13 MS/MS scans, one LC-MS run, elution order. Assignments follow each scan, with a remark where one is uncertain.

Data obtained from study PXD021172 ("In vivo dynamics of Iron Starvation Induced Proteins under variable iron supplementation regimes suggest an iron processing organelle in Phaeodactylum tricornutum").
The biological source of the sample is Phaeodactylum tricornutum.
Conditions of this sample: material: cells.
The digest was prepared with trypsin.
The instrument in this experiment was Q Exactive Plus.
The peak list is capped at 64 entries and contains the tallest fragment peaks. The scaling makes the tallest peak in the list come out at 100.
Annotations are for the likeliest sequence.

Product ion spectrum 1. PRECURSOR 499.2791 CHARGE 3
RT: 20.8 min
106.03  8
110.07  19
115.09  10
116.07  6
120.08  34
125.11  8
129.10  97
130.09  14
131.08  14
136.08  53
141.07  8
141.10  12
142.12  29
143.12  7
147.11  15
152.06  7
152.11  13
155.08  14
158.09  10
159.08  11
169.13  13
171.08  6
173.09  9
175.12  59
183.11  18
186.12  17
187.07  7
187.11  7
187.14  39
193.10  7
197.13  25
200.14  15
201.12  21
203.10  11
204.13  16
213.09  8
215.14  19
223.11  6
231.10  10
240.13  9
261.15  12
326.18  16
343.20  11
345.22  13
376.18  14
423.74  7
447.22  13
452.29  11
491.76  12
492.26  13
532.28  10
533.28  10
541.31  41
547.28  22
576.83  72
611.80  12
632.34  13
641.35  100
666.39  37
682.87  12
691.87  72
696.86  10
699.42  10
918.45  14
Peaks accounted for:
* 175.12 = y1
* 343.20 = y3
* 666.39 = y6
* 541.31 = y10 2+
* 576.83 = y11 2+
* 641.35 = y12 2+
* 691.87 = y13 2+
* 215.14 = b2
* 158.09 = y1-NH3
* 326.18 = y3-NH3
* 632.34 = y12-H2O 2+
* 682.87 = y13-H2O 2+
* 197.13 = b2-H2O
* 187.14 = a2
* 131.08 = int AS-CO
* 141.07 = int AS-H2O
* 155.08 = int TA-H2O
* 159.08 = int AS
* 173.09 = int TA
* 203.10 = int TE-CO
* 213.09 = int TE-H2O
* 231.10 = int TE
Best match: LTEASTARPP[Oxidation]IPAR (very low); else LTEASTARP[Oxidation]PIPAR (very low)

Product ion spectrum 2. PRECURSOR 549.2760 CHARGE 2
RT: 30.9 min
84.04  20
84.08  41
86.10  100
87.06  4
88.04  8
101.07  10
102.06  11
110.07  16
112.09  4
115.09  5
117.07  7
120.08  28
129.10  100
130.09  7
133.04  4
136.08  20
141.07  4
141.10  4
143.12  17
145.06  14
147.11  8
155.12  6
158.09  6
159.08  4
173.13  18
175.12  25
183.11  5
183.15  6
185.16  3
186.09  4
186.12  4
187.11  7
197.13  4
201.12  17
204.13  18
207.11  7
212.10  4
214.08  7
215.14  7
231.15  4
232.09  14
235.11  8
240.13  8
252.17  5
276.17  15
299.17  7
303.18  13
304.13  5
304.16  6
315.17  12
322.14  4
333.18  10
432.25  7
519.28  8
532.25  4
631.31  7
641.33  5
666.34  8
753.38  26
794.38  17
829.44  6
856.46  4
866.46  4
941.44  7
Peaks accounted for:
* 147.11 = y1
* 333.18 = y2
* 432.25 = y3
* 519.28 = y4
* 666.34 = y5
* 753.38 = y6
* 866.46 = y7
* 145.06 = b2
* 232.09 = b3
* 129.10 = y1-H2O
* 130.09 = y1-NH3
* 315.17 = y2-H2O
* 214.08 = b3-H2O
* 117.07 = a2
* 304.13 = int SFS-H2O
* 322.14 = int SFS
* 84.08 = Imm-K-NH3
* 86.10 = Imm-L/I
* 120.08 = Imm-F
Best match: SGSISFSVE[Carbamidomethyl]K (moderate)

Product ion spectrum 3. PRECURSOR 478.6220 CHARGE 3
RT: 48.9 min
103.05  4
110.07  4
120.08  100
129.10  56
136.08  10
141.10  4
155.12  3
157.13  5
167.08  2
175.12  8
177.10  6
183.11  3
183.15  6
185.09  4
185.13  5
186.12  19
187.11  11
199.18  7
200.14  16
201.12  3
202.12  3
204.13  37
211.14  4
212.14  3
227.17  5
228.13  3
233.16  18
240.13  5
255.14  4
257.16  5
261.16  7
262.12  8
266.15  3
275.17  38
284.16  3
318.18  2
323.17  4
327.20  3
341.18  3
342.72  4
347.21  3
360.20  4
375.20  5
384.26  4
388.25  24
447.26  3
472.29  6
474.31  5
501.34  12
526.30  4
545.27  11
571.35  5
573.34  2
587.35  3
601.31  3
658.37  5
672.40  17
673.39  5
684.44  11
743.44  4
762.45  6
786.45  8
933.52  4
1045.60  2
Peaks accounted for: none
Best match: no reliable match

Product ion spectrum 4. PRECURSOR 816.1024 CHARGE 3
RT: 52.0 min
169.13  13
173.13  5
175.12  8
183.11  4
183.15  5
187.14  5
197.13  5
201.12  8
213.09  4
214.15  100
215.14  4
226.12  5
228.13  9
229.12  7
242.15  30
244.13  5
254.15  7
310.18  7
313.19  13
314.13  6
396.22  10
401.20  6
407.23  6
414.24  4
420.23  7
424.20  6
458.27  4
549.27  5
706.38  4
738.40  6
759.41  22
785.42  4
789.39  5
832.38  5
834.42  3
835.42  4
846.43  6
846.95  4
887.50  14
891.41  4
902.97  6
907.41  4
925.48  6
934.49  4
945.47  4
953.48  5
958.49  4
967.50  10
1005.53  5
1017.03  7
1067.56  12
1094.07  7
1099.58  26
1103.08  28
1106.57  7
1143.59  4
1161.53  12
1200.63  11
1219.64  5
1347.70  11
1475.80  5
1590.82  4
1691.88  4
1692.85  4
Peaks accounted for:
* 420.23 = y3
* 549.27 = y4
* 759.41 = y6
* 887.50 = y7
* 1200.63 = y10
* 1475.80 = y12
* 738.40 = y12 2+
* 1590.82 = y13
* 1691.88 = y14
* 846.43 = y14 2+
* 902.97 = y15 2+
* 967.50 = y16 2+
* 1017.03 = y17 2+
* 1067.56 = y18 2+
* 1103.08 = y19 2+
* 242.15 = b2
* 313.19 = b3
* 414.24 = b4
* 1347.70 = b12
* 958.49 = y16-H2O 2+
* 396.22 = b4-H2O
* 953.48 = b9-H2O
* 1005.53 = b18-NH3 2+
* 214.15 = a2
* 173.13 = int TV-CO
* 183.11 = int TV-H2O
* 187.14 = int LT-CO
* 197.13 = int LT-H2O
* 201.12 = int TV
* 213.09 = int PD
* 215.14 = int LT
* 229.12 = int VE
* 244.13 = int DK
* 314.13 = int TPD
* 401.20 = int ATVE
Best match: [Carbamidomethyl]-AIATVELTDKFTPDKPLEC[Carbamidomethyl]LK (moderate)

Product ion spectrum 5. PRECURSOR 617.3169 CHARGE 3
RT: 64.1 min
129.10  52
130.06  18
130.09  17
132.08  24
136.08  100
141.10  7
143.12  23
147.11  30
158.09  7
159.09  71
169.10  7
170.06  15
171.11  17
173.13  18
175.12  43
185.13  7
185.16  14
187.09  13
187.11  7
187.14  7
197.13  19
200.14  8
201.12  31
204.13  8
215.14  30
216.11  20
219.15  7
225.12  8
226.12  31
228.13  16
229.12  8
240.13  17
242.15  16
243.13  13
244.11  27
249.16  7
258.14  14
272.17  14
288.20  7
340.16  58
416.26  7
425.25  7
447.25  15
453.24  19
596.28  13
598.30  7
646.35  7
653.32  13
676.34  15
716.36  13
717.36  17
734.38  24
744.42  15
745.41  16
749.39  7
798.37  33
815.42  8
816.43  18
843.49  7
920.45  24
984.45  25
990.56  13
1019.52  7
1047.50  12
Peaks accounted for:
* 147.11 = y1
* 447.25 = y4
* 798.37 = y7
* 984.45 = y8
* 243.13 = b2
* 653.32 = b6
* 129.10 = y1-H2O
* 130.09 = y1-NH3
* 258.14 = y2-NH3
* 734.38 = y7-CH4SO
* 920.45 = y8-CH4SO
* 1019.52 = y9-CH4SO
* 225.12 = b2-H2O
* 215.14 = a2
* 340.16 = int PQN
* 453.24 = int PQNI
* 159.09 = Imm-W
Best match: ELAPQNIVWGFM[Oxidation]TAQK as its M+1 isotope (high)
Modifications: oxidation on M12 | Protein match: Methyltransferase domain-containing protein (PTTT1_LOCUS10977, A0A8J9S2A7) | Location: 264-279

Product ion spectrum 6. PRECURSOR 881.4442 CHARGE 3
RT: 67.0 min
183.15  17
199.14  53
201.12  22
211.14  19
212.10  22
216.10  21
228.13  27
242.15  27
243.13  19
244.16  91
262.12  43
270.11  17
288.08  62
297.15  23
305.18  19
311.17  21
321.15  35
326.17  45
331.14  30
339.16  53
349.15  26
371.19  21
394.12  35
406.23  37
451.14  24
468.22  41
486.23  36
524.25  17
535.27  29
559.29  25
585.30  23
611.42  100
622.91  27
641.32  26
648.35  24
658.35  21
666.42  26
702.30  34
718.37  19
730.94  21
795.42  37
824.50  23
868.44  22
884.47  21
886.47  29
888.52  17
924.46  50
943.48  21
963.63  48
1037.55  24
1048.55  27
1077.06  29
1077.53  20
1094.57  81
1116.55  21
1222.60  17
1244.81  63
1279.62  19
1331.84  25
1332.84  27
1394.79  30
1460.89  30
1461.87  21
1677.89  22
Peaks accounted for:
* 305.18 = y3
* 406.23 = y4
* 535.27 = y5
* 648.35 = y6
* 795.42 = y7
* 924.46 = y8
* 1037.55 = y9
* 1094.57 = y10
* 1222.60 = y22 2+
* 199.14 = b2
* 886.47 = b8
* 201.12 = y2-NH3
* 1077.53 = y10-NH3
* 868.44 = b8-H2O
Best match: VVSTE[Carbamidomethyl]QGKEFADSLGIEFLETSAK (very low); else VVSTEQGKE[Carbamidomethyl]FADSLGIEFLETSAK (very low); else VVSTEQGKEFAD[Carbamidomethyl]SLGIEFLETSAK (very low)

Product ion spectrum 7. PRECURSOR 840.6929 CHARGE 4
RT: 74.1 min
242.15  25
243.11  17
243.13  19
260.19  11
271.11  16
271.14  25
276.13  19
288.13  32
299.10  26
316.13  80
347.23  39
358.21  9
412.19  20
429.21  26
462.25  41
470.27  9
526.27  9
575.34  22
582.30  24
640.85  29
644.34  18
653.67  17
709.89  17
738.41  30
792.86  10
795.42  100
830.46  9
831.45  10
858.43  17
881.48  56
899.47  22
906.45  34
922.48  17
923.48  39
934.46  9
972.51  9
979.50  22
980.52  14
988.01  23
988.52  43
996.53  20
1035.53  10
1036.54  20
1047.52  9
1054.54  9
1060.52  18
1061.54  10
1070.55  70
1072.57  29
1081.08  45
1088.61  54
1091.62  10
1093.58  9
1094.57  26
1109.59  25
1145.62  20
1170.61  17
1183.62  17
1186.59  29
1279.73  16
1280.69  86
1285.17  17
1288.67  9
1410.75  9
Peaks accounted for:
* 260.19 = y2
* 347.23 = y3
* 462.25 = y4
* 575.34 = y5
* 738.41 = y6
* 795.42 = y7
* 923.48 = y8
* 1070.55 = y9
* 1183.62 = y10
* 1280.69 = y11
* 640.85 = y11 2+
* 1081.08 = y18 2+
* 1109.59 = y19 2+
* 316.13 = b2
* 429.21 = b3
* 1145.62 = b19 2+
* 906.45 = y8-NH3
* 1072.57 = y18-NH3 2+
* 288.13 = a2
* 242.15 = int LQ
* 243.13 = int EL
* 271.14 = int NVG
* 276.13 = int FQ
* 358.21 = int PIF
Best match: WELLQQMNVGTRPINLE[Carbamidomethyl]PIFQGYIDSLK (low); else WELLQQM[Carbamidomethyl]NVGTRPINLEPIFQGYIDSLK (very low)

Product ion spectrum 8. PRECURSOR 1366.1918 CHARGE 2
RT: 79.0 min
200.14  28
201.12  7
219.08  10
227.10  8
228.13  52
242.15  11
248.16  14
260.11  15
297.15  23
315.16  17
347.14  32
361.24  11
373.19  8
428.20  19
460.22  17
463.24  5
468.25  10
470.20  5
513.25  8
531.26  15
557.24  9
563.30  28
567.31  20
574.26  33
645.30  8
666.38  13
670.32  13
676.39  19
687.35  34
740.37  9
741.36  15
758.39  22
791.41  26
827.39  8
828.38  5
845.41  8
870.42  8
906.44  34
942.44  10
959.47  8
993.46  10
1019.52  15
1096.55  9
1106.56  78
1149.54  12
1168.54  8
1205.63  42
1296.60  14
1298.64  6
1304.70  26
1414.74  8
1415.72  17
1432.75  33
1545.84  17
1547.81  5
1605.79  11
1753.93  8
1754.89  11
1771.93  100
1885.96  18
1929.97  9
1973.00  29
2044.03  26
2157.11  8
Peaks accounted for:
* 248.16 = y2
* 361.24 = y3
* 563.30 = y5
* 676.39 = y6
* 791.41 = y7
* 906.44 = y8
* 1019.52 = y9
* 1106.56 = y10
* 1205.63 = y11
* 1304.70 = y12
* 1432.75 = y13
* 1545.84 = y14
* 1771.93 = y16
* 1885.96 = y17
* 1973.00 = y18
* 2044.03 = y19
* 2157.11 = y20
* 228.13 = b2
* 315.16 = b3
* 574.26 = b5
* 687.35 = b6
* 758.39 = b7
* 845.41 = b8
* 959.47 = b9
* 1298.64 = b12
* 1414.74 = y13-H2O
* 1415.72 = y13-NH3
* 1753.93 = y16-H2O
* 1754.89 = y16-NH3
* 297.15 = b3-H2O
* 428.20 = b4-H2O
* 557.24 = b5-NH3
* 670.32 = b6-NH3
* 740.37 = b7-H2O
* 741.36 = b7-NH3
* 828.38 = b8-NH3
* 942.44 = b9-NH3
* 1168.54 = b11-NH3
* 200.14 = a2
* 201.12 = int IS
* 219.08 = int SM
* 227.10 = int PE
* 242.15 = int QI
* 260.11 = int MQ
* 347.14 = int SMQ
* 373.19 = int MQI
* 460.22 = int ISMQ
* 468.25 = int PEIQ
* 567.31 = int PEIQV
* 666.38 = int PEIQVV
Best match: NISMQIASNPEIQVVSLDDISDLTK as its M+1 isotope (high)
Modifications: none | Protein match: Elongation factor Ts, chloroplastic (tsf, Q9TK50) | Location: 98-122

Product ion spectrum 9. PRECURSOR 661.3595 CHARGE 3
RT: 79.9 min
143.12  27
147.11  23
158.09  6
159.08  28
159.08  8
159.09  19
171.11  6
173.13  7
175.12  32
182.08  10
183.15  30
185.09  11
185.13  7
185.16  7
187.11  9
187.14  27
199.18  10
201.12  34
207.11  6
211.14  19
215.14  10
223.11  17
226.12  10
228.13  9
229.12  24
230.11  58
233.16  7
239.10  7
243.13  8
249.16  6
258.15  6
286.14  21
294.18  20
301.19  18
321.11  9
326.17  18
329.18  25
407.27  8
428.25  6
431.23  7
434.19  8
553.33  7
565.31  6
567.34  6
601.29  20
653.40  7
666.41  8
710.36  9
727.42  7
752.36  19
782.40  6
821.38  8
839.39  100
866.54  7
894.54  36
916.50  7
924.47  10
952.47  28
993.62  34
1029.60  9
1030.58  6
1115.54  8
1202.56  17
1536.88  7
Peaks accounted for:
* 182.08 = y1
* 239.10 = y2
* 752.36 = y6
* 839.39 = y7
* 952.47 = y8
* 1115.54 = y9
* 1202.56 = y10
* 211.14 = b2
* 567.34 = b5
* 666.41 = b6
* 866.54 = b8
* 1029.60 = b9
* 821.38 = y7-H2O
* 183.15 = a2
* 286.14 = int IDG
* 553.33 = int PLKDV
Best match: IPLKDVISYLSERIDGY as its M+1 isotope (very high)
Modifications: none | Protein match: glycine--tRNA ligase (PHATRDRAFT_50885, B7FXK7) | Location: 586-602

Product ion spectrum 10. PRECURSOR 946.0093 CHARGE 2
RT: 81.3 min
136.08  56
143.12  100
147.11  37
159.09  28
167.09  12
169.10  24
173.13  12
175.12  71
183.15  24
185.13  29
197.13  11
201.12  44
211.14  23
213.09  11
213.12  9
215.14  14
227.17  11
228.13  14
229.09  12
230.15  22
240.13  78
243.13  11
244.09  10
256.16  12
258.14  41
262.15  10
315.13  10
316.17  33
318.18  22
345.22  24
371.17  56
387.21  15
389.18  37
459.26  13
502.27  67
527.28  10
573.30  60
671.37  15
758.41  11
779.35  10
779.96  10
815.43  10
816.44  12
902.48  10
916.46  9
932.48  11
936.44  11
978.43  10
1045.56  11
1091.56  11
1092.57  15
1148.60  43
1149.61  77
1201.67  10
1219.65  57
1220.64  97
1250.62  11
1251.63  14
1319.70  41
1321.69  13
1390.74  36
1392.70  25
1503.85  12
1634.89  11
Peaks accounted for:
* 175.12 = y1
* 345.22 = y3
* 459.26 = y4
* 815.43 = y7
* 1148.60 = y10
* 1219.65 = y11
* 258.14 = b2
* 389.18 = b3
* 502.27 = b4
* 573.30 = b5
* 240.13 = b2-H2O
* 371.17 = b3-H2O
* 143.12 = a1
* 230.15 = a2
* 185.13 = int LA
* 228.13 = int VQ
* 244.09 = int EN
* 316.17 = int MLA
* 136.08 = Imm-Y
Best match: [Carbamidomethyl]-ISMLAVAGYLVQENGIR (moderate)

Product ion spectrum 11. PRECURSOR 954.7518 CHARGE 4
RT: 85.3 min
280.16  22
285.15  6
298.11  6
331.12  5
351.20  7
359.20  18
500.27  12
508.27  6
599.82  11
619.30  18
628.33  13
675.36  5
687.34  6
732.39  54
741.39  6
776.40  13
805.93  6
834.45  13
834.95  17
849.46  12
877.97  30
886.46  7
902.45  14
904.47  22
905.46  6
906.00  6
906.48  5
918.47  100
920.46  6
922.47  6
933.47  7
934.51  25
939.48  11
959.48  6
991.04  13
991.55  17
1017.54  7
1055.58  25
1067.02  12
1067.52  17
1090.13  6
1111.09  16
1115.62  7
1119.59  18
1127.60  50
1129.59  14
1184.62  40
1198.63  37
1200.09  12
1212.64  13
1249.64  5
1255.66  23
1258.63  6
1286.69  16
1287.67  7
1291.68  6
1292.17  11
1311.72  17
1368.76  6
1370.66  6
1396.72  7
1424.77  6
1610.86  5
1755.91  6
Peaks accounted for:
* 675.36 = y6
* 776.40 = y7
* 904.47 = y8
* 1017.54 = y9
* 1067.02 = b21 2+
* 933.47 = b28 3+
* 886.46 = y8-H2O
* 500.27 = y9-H2O 2+
* 1200.09 = b24-NH3 2+
* 1249.64 = b25-NH3 2+
* 1067.52 = b21 2+ isotope
Best match: AGILQLDHDTAYAVTGPAHSNPVSVLGLLQTMVQAAR as its M+1 isotope (very low); else AGILQ[Deamidated]LDHDTAYAVTGPAHSNPVSVLGLLQTMVQAAR (very low); else AGILQLDHDTAYAVTGPAHSN[Deamidated]PVSVLGLLQTMVQAAR (very low)

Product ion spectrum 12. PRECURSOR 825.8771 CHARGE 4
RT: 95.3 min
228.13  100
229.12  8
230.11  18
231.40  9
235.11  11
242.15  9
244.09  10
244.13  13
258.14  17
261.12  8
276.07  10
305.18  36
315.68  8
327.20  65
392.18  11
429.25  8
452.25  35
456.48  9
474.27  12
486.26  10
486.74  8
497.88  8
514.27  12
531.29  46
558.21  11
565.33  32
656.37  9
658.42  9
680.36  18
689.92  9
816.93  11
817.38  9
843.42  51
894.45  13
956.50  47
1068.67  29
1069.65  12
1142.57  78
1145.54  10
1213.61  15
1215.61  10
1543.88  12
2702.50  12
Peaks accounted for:
* 305.18 = y3
* 452.25 = y4
* 565.33 = y5
* 680.36 = y6
* 843.42 = y7
* 956.50 = y8
* 1142.57 = y10
* 1213.61 = y11
* 228.13 = b2
* 327.20 = b3
* 474.27 = b4
* 531.29 = b5
* 229.12 = int DL
* 235.11 = int FS
* 244.09 = int DQ
* 276.07 = int C[Carbamidomethyl]D
Best match: [Carbamidomethyl]-VAVFGVGDQQSYGDNFC[Carbamidomethyl]DAAGELYDLFSAK (low)

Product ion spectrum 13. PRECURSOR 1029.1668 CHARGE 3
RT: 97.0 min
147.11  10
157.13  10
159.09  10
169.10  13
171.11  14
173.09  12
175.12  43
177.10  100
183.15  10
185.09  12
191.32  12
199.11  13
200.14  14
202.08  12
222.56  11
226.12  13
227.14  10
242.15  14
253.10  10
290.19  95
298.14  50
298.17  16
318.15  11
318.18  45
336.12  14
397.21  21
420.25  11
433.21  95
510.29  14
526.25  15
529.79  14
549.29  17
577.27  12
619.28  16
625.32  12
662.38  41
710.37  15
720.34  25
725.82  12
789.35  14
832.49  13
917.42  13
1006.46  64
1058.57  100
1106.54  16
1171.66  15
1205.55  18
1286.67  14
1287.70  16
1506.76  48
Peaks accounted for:
* 147.11 = y1
* 420.25 = y4
* 549.29 = y5
* 662.38 = y6
* 832.49 = y8
* 1058.57 = y10
* 529.79 = y10 2+
* 1171.66 = y11
* 1286.67 = y12
* 1506.76 = y14
* 318.18 = b2
* 433.21 = b3
* 619.28 = b4
* 720.34 = b5
* 1006.46 = b8
* 789.35 = b6-H2O
* 917.42 = b7-H2O
* 177.10 = a1
* 290.19 = a2
* 171.11 = int AV
* 173.09 = int AT
* 202.08 = int SN
* 298.14 = int PEA
* 336.12 = int GYD
* 397.21 = int PEAV
* 510.29 = int PEAVI
* 159.09 = Imm-W
Best match: [Carbamidomethyl]-FLDWTSQAVC[Carbamidomethyl]SNIGYDLPEAVIEATTK (moderate)